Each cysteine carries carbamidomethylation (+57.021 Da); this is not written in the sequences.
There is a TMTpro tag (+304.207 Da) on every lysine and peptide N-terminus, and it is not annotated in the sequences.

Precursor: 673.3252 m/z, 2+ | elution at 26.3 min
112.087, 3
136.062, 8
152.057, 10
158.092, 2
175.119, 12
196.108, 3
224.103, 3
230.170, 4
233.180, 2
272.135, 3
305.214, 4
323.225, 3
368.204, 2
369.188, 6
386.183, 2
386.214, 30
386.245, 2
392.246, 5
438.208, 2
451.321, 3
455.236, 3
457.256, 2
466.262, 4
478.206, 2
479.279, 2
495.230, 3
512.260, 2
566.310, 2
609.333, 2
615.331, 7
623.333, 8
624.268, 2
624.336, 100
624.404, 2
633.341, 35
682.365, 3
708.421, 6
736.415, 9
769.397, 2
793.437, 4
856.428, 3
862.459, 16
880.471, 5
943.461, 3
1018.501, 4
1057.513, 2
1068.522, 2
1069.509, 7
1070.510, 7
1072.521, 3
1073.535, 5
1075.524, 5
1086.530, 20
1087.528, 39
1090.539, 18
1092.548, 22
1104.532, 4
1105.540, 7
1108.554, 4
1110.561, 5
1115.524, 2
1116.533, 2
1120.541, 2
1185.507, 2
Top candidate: SSSGLGS(ph)PNR
Match probability: 0.99
PTMs: phosphorylation on S7; Mass error: -0.1 ppm; Intensity explained: 46%; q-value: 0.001; Protein's organism: Homo sapiens; Order not shown by the fragments: P8-N9
Identified fragments:
112.087, 3 imm R-NH3
136.062, 8 ?
152.057, 10 ?
158.092, 2 y1-NH3
175.119, 12 y1
196.108, 3 ?
224.103, 3 ?
230.170, 4 ?
233.180, 2 ?
272.135, 3 y2-NH3
305.214, 4 tag ion
323.225, 3 ?
368.204, 2 y3-H2O
369.188, 6 y3-NH3
386.183, 2 ?
386.214, 30 y3
386.245, 2 ?
392.246, 5 b1
438.208, 2 ?
451.321, 3 ?
455.236, 3 y4-H3PO4
457.256, 2 ?
466.262, 4 ?
478.206, 2 ?
479.279, 2 b2
495.230, 3 ?
512.260, 2 y5-H3PO4
566.310, 2 b3
609.333, 2 ?
615.331, 7 ?
623.333, 8 b4
624.268, 2 ?
624.336, 100 p-H3PO4 2+
624.404, 2 ?
633.341, 35 ?
682.365, 3 y7-H3PO4
708.421, 6 a5
736.415, 9 b5
769.397, 2 y8-H3PO4
793.437, 4 b6
856.428, 3 y9-H3PO4
862.459, 16 b7-H3PO4
880.471, 5 ?
943.461, 3 ?
1018.501, 4 ?
1057.513, 2 ?
1068.522, 2 ?
1069.509, 7 ?
1070.510, 7 ?
1072.521, 3 ?
1073.535, 5 ?
1075.524, 5 ?
1086.530, 20 ?
1087.528, 39 ?
1090.539, 18 ?
1092.548, 22 ?
1104.532, 4 ?
1105.540, 7 ?
1108.554, 4 ?
1110.561, 5 ?
1115.524, 2 ?
1116.533, 2 ?
1120.541, 2 ?
1185.507, 2 ?

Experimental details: The sample was prepared from Homo sapiens. The protease used was trypsin. MS instrument: Orbitrap Exploris 480 | fragmentation: HCD.